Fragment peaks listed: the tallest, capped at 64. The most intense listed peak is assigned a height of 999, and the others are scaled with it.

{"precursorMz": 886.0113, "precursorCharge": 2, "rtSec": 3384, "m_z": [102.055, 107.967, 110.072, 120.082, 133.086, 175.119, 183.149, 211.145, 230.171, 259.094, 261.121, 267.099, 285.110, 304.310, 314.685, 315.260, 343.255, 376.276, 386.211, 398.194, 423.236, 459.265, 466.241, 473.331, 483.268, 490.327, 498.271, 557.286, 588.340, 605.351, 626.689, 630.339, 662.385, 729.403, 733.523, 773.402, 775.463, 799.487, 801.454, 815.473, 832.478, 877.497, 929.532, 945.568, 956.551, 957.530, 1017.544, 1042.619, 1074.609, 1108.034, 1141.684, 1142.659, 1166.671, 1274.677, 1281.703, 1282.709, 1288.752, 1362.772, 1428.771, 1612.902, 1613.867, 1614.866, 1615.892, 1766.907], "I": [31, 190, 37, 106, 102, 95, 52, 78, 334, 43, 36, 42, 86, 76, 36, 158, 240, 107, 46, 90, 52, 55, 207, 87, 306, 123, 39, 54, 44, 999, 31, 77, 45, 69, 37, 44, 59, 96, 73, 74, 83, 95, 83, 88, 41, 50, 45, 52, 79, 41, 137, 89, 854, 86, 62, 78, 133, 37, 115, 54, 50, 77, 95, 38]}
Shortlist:
1. [+229.1629]-LFDPINLVFPPGGR | secure
Chemical formula: C82[13C]4H132N19[15N]O20
Theoretical neutral mass: 1770.0031 Da
Matched intensity: 63%
Protein: Conserved oligomeric Golgi complex subunit 5 (Cog5, A0A8I6G993)
Organism: Rattus norvegicus
Precursor neutral mass: 1770.008 Da
Peak assignments: 175.12 y1 +R, 386.21 y4 +PGG, 483.27 y5 +P, 630.34 y6 +F, 729.40 y7 +V, 1166.67 y11, 1281.70 y12 +D, 1428.77 y13 +F, 343.26 b1 +[+229.1629]-L, 490.33 b2 +F, 605.35 b3 +D, 929.53 b6 +PIN, 1042.62 b7 +L, 1141.68 b8 +V, 1288.75 b9 +F, 466.24 y5-NH3, 315.26 a1, 877.50 p-NH3++, 183.15 internal PI-CO, 211.15 internal PI, 120.08 imm. F, 230.17 intact tag, 1282.71 y12 M+1

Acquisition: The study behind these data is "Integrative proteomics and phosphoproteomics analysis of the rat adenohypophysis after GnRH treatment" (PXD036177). Organism: Rattus norvegicus. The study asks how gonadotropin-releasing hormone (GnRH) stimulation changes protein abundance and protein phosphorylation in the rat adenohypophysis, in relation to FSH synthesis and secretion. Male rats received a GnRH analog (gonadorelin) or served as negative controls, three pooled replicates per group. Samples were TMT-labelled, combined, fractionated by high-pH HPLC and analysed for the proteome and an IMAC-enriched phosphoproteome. Sample conditions: material: adenohypophysis; multiplexed conditions: negative control and GnRH (gonadorelin) treated. The digestion used trypsin. Run on Q Exactive HF, fragmented with HCD.